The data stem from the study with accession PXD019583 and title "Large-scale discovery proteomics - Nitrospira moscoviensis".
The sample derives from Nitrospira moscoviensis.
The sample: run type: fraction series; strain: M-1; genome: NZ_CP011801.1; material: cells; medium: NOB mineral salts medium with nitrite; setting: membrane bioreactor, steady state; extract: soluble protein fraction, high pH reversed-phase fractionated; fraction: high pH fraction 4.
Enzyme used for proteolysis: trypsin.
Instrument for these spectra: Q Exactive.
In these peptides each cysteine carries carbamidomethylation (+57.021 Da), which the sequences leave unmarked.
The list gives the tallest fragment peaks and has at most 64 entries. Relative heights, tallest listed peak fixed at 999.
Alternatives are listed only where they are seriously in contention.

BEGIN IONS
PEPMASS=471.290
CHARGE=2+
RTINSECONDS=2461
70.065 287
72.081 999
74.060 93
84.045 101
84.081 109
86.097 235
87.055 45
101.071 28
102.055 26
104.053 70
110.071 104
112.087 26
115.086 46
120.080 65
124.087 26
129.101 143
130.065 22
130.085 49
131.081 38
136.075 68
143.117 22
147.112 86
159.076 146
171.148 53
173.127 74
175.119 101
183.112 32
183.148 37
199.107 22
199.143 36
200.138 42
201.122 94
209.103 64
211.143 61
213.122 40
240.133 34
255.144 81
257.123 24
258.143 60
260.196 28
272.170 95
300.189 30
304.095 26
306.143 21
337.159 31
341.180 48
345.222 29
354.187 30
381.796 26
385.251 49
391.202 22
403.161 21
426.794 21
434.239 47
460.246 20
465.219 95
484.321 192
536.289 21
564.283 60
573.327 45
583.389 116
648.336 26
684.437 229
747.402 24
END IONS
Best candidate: TGVTVVIPR
Certainty: near certain
Mods: none
Chemical formula: C42H76N12O12
Cleavages seen: 7 of 8
Species: Nitrospira moscoviensis
Observed mass: 940.565 Da
Peak annotations: 175.119: y(1), 272.170: y(2), 385.251: y(3), 484.321: y(4), 583.389: y(5), 684.437: y(6), 159.076: b(2), 258.143: b(3), 255.144: y(2)-NH3, 240.133: b(3)-H2O, 341.180: b(4)-H2O, 74.060: a(1), 131.081: a(2), 171.148: int. VV-CO, 173.127: int. VT-CO, 183.112: int. VT-H2O, 183.148: int. IP-CO, 199.143: int. VV, 201.122: int. VT, 211.143: int. IP, 300.189: int. VTV, 70.065: imm. P, 72.081: imm. V, 86.097: imm. L/I, 112.087: imm. R-NH3
Probable second peptide in the scan: HAGAQVVVVDMGVK (3+, m/z 470.59): 147.112: y(1), 209.103: b(2), 337.159: b(4), 434.239: y(4), 465.219: b(5), 564.283: b(6), 648.336: y(6), 747.402: y(7)